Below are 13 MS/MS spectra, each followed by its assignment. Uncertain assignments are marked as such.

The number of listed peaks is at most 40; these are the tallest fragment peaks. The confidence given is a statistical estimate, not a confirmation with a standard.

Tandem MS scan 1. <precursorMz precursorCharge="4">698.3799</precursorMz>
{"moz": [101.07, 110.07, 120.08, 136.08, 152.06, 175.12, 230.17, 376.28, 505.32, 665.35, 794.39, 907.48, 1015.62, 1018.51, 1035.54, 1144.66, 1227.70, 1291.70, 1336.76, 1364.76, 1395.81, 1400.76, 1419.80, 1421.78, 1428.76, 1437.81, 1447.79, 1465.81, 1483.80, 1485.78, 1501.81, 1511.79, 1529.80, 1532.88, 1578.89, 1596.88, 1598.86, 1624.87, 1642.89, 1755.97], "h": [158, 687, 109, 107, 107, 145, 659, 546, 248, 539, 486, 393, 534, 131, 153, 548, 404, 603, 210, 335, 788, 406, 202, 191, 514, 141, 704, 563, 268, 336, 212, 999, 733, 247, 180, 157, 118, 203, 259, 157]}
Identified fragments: 101.07: imm. Q; 110.07: imm. H; 230.17: cleaved tag; 376.28: y(1); 505.32: y(2); 665.35: y(3); 794.39: y(4); 907.48: y(5); 1015.62: b(5); 1018.51: y(6)-17; 1035.54: y(6); 1144.66: b(6); 1227.70: b(7)-64; 1291.70: b(7); 1364.76: b(8)-64; 1400.76: a(8); 1428.76: b(8); 1465.81: b(9)-64; 1501.81: a(9); 1511.79: b(9)-18; 1529.80: b(9); 1578.89: b(10)-64; 1624.87: b(10)-18; 1642.89: b(10); 1755.97: b(11)
Best hit: (+229.16)-LK(+229.16)EADEM(+15.99)HTLLQLEC(+57.02)EK(+229.16), 99%
Formula: C112[13C]12H207N26[15N]3O38S2
Source protein: Kinectin (KTN1, Q86UP2)
Protein's organism: Homo sapiens

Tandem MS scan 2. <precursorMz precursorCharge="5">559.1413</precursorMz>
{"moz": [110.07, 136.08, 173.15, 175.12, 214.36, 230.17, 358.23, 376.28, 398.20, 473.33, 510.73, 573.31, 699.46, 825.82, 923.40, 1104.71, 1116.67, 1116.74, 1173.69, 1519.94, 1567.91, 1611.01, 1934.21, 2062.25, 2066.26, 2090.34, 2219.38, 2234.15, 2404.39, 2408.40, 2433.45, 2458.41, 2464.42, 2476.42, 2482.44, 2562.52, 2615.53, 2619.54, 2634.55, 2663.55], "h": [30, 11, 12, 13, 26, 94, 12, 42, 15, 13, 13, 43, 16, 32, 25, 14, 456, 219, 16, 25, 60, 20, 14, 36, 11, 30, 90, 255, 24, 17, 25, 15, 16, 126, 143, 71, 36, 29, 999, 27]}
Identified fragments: 230.17: cleaved tag; 376.28: y(1); 573.31: b(3); 1104.71: y(5); 2090.34: y(10); 2219.38: y(11); 2433.45: y(13)
Best hit: (+229.16)-EVDEAK(+229.16)AK(+229.16)EEK(+229.16)LEK(+229.16), 90%
Formula: C110[13C]20H220N23[15N]5O37
Source protein: Calpastatin (CAST, P20810)
Protein's organism: Homo sapiens

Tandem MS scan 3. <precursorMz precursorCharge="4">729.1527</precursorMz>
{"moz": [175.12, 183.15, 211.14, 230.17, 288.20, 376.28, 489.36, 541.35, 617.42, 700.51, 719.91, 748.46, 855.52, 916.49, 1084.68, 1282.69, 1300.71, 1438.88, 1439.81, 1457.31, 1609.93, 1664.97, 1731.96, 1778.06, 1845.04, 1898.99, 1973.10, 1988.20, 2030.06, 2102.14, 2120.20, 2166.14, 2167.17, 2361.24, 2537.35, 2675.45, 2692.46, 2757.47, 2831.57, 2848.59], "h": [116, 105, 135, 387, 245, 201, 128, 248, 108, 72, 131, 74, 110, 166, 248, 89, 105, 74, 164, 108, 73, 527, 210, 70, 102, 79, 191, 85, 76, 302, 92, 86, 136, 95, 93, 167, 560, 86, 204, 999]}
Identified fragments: 230.17: cleaved tag; 376.28: y(1); 489.36: y(2); 617.42: y(3); 748.46: y(4); 1457.31: prec(2+); 1731.96: b(9)-64; 1845.04: b(10)-64; 1973.10: b(11)-64; 2102.14: b(12)-64; 2166.14: b(12); 2361.24: b(14)-64
Best hit: (+229.16)-AM(+15.99)K(+229.16)DEEK(+229.16)MELQEMQLK(+229.16), 30%; else (+229.16)-AM(+15.99)K(+229.16)DEEK(+229.16)MEIQEMQLK(+229.16), 30%; else (+229.16)-AMK(+229.16)DEEK(+229.16)M(+15.99)ELQEMQLK(+229.16), 25%

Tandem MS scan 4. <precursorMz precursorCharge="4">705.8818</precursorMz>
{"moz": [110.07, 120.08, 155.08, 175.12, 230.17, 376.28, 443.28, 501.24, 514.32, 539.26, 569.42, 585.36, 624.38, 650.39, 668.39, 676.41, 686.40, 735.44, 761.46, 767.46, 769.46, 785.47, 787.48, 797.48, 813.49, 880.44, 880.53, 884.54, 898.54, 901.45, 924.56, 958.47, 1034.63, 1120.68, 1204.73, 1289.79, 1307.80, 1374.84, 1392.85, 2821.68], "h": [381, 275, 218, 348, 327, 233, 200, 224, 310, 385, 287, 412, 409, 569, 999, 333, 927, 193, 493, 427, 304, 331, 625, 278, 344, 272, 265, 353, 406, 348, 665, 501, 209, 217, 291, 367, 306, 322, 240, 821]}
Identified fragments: 120.08: imm. F; 175.12: y(1); 230.17: cleaved tag; 443.28: b(3); 501.24: y(5); 514.32: b(4); 539.26: int(PPMVGG); 585.36: b(5); 668.39: b(6)-18; 686.40: b(6); 767.46: b(7)-18; 785.47: b(7); 884.54: b(8); 901.45: y(9); 958.47: y(10)
Best hit: (+229.16)-AAAAATVVPPMVGGPPFVGPVGFGPGDR, 90%
Formula: C127[13C]4H203N32[15N]O34S
Source protein: RNA-binding protein 42 (RBM42, Q9BTD8)
Protein's organism: Homo sapiens

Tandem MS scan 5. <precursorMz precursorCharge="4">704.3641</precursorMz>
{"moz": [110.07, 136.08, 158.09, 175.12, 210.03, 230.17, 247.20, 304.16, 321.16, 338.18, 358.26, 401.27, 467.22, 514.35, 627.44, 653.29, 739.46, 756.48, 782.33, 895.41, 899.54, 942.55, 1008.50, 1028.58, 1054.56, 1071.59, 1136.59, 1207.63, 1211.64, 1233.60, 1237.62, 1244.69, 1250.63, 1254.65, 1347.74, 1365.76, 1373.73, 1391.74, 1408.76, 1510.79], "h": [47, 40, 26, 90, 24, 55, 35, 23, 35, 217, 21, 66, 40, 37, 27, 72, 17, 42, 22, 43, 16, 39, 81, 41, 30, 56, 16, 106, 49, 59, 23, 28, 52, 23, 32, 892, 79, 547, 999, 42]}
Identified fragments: 110.07: imm. H; 158.09: y(1)-17; 175.12: y(1); 230.17: cleaved tag; 304.16: y(2); 1244.69: b(8); 1373.73: b(9); 1510.79: b(10)
Best hit: (+229.16)-K(+229.16)PSTEGGEEHVFENSPVLDER, 90%
Formula: C116[13C]8H194N30[15N]2O42
Source protein: SAM and SH3 domain-containing protein 1 (SASH1, O94885)
Protein's organism: Homo sapiens

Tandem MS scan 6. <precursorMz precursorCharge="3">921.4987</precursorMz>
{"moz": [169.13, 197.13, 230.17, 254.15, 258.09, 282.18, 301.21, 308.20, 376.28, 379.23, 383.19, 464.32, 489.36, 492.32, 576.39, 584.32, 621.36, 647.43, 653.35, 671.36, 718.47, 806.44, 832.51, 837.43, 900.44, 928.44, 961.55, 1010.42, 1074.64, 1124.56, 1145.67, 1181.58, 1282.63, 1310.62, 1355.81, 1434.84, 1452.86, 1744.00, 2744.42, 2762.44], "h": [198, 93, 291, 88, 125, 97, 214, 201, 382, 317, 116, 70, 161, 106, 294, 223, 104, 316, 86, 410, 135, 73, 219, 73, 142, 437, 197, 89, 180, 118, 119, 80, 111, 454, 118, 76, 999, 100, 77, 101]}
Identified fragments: 169.13: int(PV-28); 197.13: int(PV); 230.17: cleaved tag; 254.15: int(PVG); 258.09: int(PC(+57.02)); 282.18: int(PLA); 301.21: b(1); 308.20: int(PPL); 376.28: y(1); 379.23: int(PPLA); 383.19: int(PVGE); 489.36: y(2); 492.32: int(PPLAL); 576.39: y(3); 584.32: b(4); 621.36: int(PPLALE); 647.43: y(4); 653.35: b(5)-18; 671.36: b(5); 718.47: y(5); 832.51: y(6); 900.44: a(7); 928.44: b(7); 961.55: y(7); 1074.64: y(8); 1124.56: b(9); 1145.67: y(9); 1181.58: b(10); 1282.63: a(11); 1310.62: b(11); 1355.81: y(11); 1434.84: y(12)-18; 1452.86: y(12)
Best hit: (+229.16)-APGESPC(+57.02)PVGEPPLALENAASLK(+229.16), 99%
Formula: C116[13C]8H202N28[15N]2O38S
Source protein: Transforming acidic coiled-coil-containing protein 2 (TACC2, O95359)
Protein's organism: Homo sapiens

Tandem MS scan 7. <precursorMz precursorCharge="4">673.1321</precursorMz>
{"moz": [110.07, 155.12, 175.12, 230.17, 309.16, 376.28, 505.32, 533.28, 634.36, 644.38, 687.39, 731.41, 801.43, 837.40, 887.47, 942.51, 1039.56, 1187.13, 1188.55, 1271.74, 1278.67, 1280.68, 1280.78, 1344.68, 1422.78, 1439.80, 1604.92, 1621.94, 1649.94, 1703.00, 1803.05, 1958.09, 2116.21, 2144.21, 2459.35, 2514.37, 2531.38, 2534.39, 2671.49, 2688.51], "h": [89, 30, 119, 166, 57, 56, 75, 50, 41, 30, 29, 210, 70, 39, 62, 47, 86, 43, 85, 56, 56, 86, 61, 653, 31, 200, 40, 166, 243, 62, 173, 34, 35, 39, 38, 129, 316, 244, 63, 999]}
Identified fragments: 110.07: imm. H; 230.17: cleaved tag; 309.16: int(PPN); 376.28: y(1); 505.32: y(2); 634.36: y(3); 687.39: b(5); 731.41: y(4); 801.43: b(6); 942.51: y(6); 1039.56: y(7); 1422.78: b(10)-17; 1439.80: b(10); 1621.94: a(12); 1649.94: b(12); 1958.09: b(15); 2688.51: prec
Best hit: (+229.16)-DAGTLNHGSK(+229.16)PLPPNPEEK(+229.16) at M+1, 90%
Formula: C110[13C]12H197N28[15N]3O36

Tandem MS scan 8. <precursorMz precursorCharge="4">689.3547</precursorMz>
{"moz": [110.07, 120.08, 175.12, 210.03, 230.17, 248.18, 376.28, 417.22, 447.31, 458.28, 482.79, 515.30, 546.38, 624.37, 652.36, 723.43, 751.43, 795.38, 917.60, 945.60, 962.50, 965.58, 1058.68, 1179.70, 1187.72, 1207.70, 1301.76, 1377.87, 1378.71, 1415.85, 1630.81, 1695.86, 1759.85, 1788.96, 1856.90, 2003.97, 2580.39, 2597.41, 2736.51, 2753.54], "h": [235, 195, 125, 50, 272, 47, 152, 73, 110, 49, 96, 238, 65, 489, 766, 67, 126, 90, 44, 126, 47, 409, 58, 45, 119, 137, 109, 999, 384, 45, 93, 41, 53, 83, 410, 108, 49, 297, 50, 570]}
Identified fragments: 110.07: imm. H; 120.08: imm. F; 175.12: y(1); 230.17: cleaved tag; 458.28: b(2); 515.30: b(3); 624.37: a(4); 652.36: b(4); 723.43: a(5); 751.43: b(5); 795.38: y(7); 1630.81: y(12); 1759.85: y(13); 1856.90: y(14); 2003.97: y(15)
Best hit: (+229.16)-VEGHVFPEFK(+229.16)ESDAMFAAER, 90%
Formula: C119[13C]8H190N28[15N]2O36S
Source protein: Hepatocyte growth factor-regulated tyrosine kinase substrate (HGS, O14964)
Protein's organism: Homo sapiens

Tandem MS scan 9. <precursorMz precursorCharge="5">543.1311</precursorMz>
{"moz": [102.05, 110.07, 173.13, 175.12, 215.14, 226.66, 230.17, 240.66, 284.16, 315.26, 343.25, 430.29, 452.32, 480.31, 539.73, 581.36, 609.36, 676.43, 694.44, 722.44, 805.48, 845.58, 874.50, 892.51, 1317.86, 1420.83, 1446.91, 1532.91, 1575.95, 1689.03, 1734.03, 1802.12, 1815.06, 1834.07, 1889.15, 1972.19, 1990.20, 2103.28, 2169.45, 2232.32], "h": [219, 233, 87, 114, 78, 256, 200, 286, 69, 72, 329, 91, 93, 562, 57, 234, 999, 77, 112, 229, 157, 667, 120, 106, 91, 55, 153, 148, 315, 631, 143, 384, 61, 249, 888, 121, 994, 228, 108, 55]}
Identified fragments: 102.05: imm. E; 110.07: imm. H; 175.12: y(1); 215.14: int(LT); 230.17: cleaved tag; 240.66: b(2)(2+); 315.26: a(1); 343.25: b(1); 452.32: a(2); 480.31: b(2); 539.73: prec-17(5+); 581.36: a(3); 609.36: b(3); 694.44: a(4); 722.44: b(4); 805.48: b(5)-18; 845.58: y(5); 892.51: b(6)-18; 1317.86: y(7); 1446.91: y(8); 1575.95: y(9); 1689.03: y(10); 1734.03: b(11)-18; 1802.12: y(11); 1889.15: y(12); 1972.19: y(13)-18; 1990.20: y(13); 2103.28: y(14); 2232.32: y(15)
Best hit: (+229.16)-LHELTSLLEEK(+229.16)DSLIK(+229.16)R, 99%
Formula: C113[13C]12H214N27[15N]3O35
Source protein: Protein POF1B (POF1B, Q8WVV4)
Protein's organism: Homo sapiens

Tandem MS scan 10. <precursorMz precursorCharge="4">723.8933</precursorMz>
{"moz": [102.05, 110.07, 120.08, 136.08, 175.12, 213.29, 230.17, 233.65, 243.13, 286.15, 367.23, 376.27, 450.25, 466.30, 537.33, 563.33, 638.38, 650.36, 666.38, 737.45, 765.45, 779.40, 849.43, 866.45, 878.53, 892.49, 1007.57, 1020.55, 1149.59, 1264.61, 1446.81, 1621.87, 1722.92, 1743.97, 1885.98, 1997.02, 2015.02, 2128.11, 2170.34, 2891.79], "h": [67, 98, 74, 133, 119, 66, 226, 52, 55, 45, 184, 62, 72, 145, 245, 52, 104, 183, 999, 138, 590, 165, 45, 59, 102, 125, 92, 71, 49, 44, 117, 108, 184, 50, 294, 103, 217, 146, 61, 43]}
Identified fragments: 102.05: imm. E; 110.07: imm. H; 120.08: imm. F; 136.08: imm. Y; 175.12: y(1); 230.17: cleaved tag; 233.65: b(2)(2+); 243.13: int(LE); 286.15: y(2)-17; 367.23: b(1); 450.25: y(3); 466.30: b(2); 537.33: b(3); 563.33: y(4); 638.38: a(4); 650.36: y(5); 666.38: b(4); 737.45: a(5); 765.45: b(5); 779.40: y(6); 878.53: b(6); 892.49: y(7); 1007.57: b(7); 1020.55: y(8); 1149.59: y(9); 1264.61: y(10); 1621.87: y(11); 1722.92: y(12); 1743.97: b(11); 1885.98: y(13); 1997.02: y(14)-18; 2015.02: y(14); 2128.11: y(15)
Best hit: (+229.16)-HVAEVLEYTK(+229.16)DEQLESLFQR, 99%
Formula: C124[13C]8H208N30[15N]2O40
Source protein: Eukaryotic translation initiation factor 2 subunit 1 (EIF2S1, P05198)
Protein's organism: Homo sapiens

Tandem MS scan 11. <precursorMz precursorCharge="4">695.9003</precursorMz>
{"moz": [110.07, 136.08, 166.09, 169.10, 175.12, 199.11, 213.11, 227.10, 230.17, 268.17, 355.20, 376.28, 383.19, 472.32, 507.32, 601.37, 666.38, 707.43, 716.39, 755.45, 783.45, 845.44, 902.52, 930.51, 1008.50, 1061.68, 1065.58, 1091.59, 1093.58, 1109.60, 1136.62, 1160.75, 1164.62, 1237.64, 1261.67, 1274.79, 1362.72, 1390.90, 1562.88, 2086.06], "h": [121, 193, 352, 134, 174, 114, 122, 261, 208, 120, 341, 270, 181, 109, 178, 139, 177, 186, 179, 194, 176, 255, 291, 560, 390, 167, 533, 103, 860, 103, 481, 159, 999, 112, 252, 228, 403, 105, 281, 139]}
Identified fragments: 136.08: imm. Y; 230.17: cleaved tag; 376.28: y(1); 507.32: y(2); 707.43: y(4); 1061.68: b(5); 1160.75: b(6); 1274.79: b(7); 1562.88: b(9)
Best hit: (+229.16)-K(+229.16)IYPTVNC(+57.02)QPLGMISLMK(+229.16), 90%
Formula: C117[13C]12H217N26[15N]3O31S3
Source protein: Kininogen-1 (KNG1, P01042)
Protein's organism: Homo sapiens

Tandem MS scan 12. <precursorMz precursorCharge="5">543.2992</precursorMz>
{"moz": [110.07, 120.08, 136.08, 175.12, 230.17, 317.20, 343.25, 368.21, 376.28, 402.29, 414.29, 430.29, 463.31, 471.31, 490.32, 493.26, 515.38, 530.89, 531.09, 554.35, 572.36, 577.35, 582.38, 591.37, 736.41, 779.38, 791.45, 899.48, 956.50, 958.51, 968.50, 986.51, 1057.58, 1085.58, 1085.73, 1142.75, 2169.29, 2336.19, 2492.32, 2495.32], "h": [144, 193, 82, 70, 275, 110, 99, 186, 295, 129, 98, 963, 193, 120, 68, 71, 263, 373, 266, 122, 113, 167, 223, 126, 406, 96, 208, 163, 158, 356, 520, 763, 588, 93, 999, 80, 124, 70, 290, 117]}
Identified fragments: 136.08: imm. Y; 230.17: cleaved tag; 343.25: b(1); 376.28: y(1); 463.31: y(2); 471.31: b(2); 554.35: b(3)-18; 572.36: b(3); 591.37: y(3)
Best hit: (+229.16)-LQTASDESYK(+229.16)DPTNIQSK(+229.16), 90%
Formula: C109[13C]12H197N26[15N]3O40
Source protein: Spectrin alpha chain, non-erythrocytic 1 (SPTAN1, Q13813)
Protein's organism: Homo sapiens

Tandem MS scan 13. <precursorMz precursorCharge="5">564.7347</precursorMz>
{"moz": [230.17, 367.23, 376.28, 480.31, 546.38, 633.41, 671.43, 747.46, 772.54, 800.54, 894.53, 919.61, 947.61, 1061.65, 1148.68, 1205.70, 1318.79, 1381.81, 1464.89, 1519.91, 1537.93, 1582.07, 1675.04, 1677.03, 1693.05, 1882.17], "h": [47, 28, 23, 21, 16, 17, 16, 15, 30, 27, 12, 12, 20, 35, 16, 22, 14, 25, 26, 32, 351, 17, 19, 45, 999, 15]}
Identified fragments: 230.17: cleaved tag; 367.23: b(1); 376.28: y(1); 480.31: b(2); 633.41: y(4)
Best hit: (+229.16)-HLLVFALAAPVMSMVTYLGLSK(+229.16), 60%; else (+229.16)-HLLDDNGQDK(+229.16)PVK(+229.16)PPTK(+229.16) at M+1, 20%; else anything else, 20%
The evidence is split between these peptides.

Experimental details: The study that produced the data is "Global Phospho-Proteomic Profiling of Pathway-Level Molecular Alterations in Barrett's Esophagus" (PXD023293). Species: Homo sapiens. Cleaved with trypsin. Instrument | Q Exactive HF-X. The peak lists were processed by MaxQuant, which moves fragments of known charge to their 1+ m/z.